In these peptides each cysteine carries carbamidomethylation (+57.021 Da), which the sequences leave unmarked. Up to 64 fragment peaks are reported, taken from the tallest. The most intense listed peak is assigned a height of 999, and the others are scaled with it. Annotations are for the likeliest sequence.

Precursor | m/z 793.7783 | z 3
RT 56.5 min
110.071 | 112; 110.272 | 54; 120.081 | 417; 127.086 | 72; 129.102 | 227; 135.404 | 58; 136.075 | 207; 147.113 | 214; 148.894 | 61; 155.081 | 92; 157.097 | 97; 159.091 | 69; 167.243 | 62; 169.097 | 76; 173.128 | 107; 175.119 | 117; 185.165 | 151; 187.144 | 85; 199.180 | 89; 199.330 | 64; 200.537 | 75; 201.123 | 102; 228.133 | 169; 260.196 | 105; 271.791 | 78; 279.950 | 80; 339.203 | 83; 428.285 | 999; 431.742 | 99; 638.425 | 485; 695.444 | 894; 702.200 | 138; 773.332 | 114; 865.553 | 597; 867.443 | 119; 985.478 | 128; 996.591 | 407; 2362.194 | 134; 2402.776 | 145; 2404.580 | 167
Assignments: 428.285 (y4+), 695.444 (y7+), 865.553 (y9+), 638.425 (y6+), 996.591 (y10+), 129.102 (y1-H2O+), 147.113 (y1+), 228.133 (QV internal), 185.165 (a2+), 173.128 (SI-CO internal), 260.196 (y2+), 201.123 (SI internal), 157.097 (VG internal), 155.081 (GP internal), 169.097 (PA internal), 127.086 (GP-CO internal), 159.091 (imm W)
Peptide: IVSWSQVGVEPSIMGIGPIPAIK isolated at M+1 [probable, 90%]
Mods: none
Molecular formula: C110H180N26O30S
Calculated monoisotopic mass: 2377.3079 Da
Explained intensity: 64%
Backbone bonds with an ion: 7 of 22
Source protein: Acetyl-CoA acetyltransferase, cytosolic (ACAT2, Q9BWD1)
Taxon: Homo sapiens
Measured neutral mass: 2378.313 Da (M+1 peak)
Residues whose order the peaks leave open: I1-I13, G15-I16, P18-I19, P20-A21

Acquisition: The sample originates from Homo sapiens. Proteins were cut into peptides with trypsin. The peptide ions were fragmented by HCD.